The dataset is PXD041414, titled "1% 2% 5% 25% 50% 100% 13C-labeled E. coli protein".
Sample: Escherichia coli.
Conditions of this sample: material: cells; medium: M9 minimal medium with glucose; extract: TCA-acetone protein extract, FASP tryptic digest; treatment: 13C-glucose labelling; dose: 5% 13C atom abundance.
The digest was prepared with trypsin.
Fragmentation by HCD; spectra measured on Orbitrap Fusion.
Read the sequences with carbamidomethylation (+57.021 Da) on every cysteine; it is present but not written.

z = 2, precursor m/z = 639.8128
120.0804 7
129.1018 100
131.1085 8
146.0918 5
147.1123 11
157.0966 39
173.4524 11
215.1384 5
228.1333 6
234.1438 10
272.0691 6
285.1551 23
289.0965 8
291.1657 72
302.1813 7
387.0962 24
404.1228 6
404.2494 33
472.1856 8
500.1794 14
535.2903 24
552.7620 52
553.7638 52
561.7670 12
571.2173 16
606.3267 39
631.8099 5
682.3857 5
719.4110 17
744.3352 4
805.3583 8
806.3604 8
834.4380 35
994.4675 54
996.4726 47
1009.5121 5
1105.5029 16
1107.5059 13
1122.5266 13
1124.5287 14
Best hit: GVQCDLAMIGSK - very strong
PTMs: only the fixed ones
Elemental formula: C52H91N15O18S2
Calculated mass: 1277.6108 Da
Explained intensity: 68%
Cleavages seen: 10 of 11
Protein match: ATP synthase gamma chain (atpG, P0ABA8)
Stretches of unproven order: G1-V2
Peak labels: 147.1123 y1 | 234.1438 y2 | 291.1657 y3 | 404.2494 y4 | 535.2903 y5 | 606.3267 y6 | 719.4110 y7 | 834.4380 y8 | 994.4675 y9 | 1122.5266 y10 | 561.7670 y10^2 | 157.0966 b2 | 285.1551 b3 | 744.3352 b7 | 1105.5029 y10-17 | 552.7620 y10-18^2 | 129.1018 a2 | 228.1333 internal VQ | 289.0965 internal QC | 404.1228 internal QCD